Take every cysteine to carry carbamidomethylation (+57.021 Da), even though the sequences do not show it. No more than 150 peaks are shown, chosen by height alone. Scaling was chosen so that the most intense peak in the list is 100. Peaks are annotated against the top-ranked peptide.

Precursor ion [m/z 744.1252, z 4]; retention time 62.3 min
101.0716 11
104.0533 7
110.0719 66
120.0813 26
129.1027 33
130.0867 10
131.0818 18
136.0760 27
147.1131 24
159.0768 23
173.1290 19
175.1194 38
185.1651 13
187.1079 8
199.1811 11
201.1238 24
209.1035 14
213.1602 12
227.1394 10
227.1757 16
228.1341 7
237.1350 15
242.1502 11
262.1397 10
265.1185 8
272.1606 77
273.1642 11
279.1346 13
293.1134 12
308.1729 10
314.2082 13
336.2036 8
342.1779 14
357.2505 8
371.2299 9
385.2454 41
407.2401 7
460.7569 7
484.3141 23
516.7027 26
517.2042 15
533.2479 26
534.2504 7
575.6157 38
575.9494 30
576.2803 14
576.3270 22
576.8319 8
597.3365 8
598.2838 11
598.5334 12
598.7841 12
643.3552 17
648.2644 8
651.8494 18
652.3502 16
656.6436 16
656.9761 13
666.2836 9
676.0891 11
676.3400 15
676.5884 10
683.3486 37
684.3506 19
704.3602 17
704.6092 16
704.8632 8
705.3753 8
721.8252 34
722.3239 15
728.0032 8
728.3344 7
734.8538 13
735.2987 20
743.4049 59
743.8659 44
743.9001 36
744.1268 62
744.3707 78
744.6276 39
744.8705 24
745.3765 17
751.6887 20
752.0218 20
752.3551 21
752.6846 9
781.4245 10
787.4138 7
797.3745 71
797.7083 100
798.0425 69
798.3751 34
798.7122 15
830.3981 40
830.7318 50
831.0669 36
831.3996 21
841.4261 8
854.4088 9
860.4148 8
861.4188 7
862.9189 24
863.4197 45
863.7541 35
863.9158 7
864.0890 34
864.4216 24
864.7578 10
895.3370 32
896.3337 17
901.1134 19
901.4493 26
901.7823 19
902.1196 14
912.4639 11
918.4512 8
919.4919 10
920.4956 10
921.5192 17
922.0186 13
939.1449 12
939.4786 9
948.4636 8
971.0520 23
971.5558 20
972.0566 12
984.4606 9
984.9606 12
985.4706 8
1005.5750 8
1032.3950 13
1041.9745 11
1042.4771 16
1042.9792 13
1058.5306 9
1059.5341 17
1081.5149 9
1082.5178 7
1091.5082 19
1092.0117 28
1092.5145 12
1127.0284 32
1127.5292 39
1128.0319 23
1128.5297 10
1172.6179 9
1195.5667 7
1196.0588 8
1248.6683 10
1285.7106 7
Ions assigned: 797.7083 -> y20^3+ 13C | 272.1606 -> b3 | 797.3745 -> y20^3+ | 798.0425 -> y20^3+ 13C2 | 110.0719 -> immonium H | 830.7318 -> y21^3+ 13C | 863.4197 -> y22^3+ | 385.2454 -> b4 | 830.3981 -> y21^3+ | 1127.5292 -> y19^2+ 13C | 175.1194 -> y1 | 575.6157 -> y14^3+ | 831.0669 -> y21^3+ 13C2 | 863.7541 -> y22^3+ 13C | 864.0890 -> y22^3+ 13C2 | 798.3751 -> y20^3+ 13C3 | 1127.0284 -> y19^2+ | 895.3370 -> y7 | 575.9494 -> y14^3+ 13C | 1092.0117 -> y18^2+ 13C | 516.7027 -> y8^2+ | 901.4493 -> y23^3+ 13C | 533.2479 -> y4 | 862.9189 -> y14^2+ | 864.4216 -> y22^3+ 13C3 | 971.0520 -> b18^2+ | 1128.0319 -> y19^2+ 13C2 | 484.3141 -> b5 | 159.0768 -> b2 | 752.3551 -> y19^3+ 13C2 | 831.3996 -> y21^3+ 13C3 | 751.6887 -> y19^3+ | 971.5558 -> b18^2+ 13C | 752.0218 -> y19^3+ 13C | 1091.5082 -> y18^2+ | 901.7823 -> y23^3+ 13C2 | 901.1134 -> y23^3+ | 131.0818 -> a2 | 704.3602 -> y24^4+ | 896.3337 -> y7 13C | 921.5192 -> b17^2+ | 1042.4771 -> y17^2+ 13C | 227.1757 -> internal LL | 656.6436 -> y16^3+ | 704.6092 -> y24^4+ 13C | 237.1350 -> internal VH | 676.3400 -> y23^4+ 13C | 517.2042 -> y8^2+ 13C | 902.1196 -> y23^3+ 13C3 | 576.2803 -> y14^3+ 13C2 | 209.1035 -> internal HA | 656.9761 -> y16^3+ 13C | 1032.3950 -> y8 | 1042.9792 -> y17^2+ 13C2 | 185.1651 -> internal LV-CO | 922.0186 -> b17^2+ 13C | 1092.5145 -> y18^2+ 13C2 | 972.0566 -> b18^2+ 13C2 | 213.1602 -> internal LV | 984.9606 -> y16^2+ 13C | 1041.9745 -> y17^2+ | 101.0716 -> immonium Q | 273.1642 -> b3 13C | 199.1811 -> internal LL-CO | 676.0891 -> y23^4+ | 1128.5297 -> y19^2+ 13C3 | 676.5884 -> y23^4+ 13C2 | 308.1729 -> internal VHA | 1248.6683 -> b12 | 752.6846 -> y19^3+ 13C3 | 984.4606 -> y16^2+ | 854.4088 -> y14-NH3^2+ | 704.8632 -> y24^4+ 13C2 | 1005.5750 -> b10 | 728.0032 -> y18^3+ | 985.4706 -> y16^2+ 13C2 | 1196.0588 -> y20^2+ 13C | 336.2036 -> internal VVH | 357.2505 -> a4 | 407.2401 -> internal VVHA | 1195.5667 -> y20^2+ | 728.3344 -> y18^3+ 13C | 534.2504 -> y4 13C
ID: SALLVVHAVDQDQRPVLVHCSDGWDR via the M+1 peak
Reliability: 90%
Other candidates: -
PTMs: only the fixed ones
Molecular formula: C128H202N40O40S
Backbone bonds with an ion: 15 of 25
Source protein: Phosphatidylinositol-3,5-bisphosphate 3-phosphatase MTMR3 (MTMR3, Q13615)
Protein positions: 394-419
Precursor neutral mass: 2972.472 Da (M+1 peak)

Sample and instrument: The sample originates from Homo sapiens. Experimental condition: material: bladder tissue; method: LC-MS/MS, Q Exactive HF. enzyme=trypsin. Fragmentation type: HCD.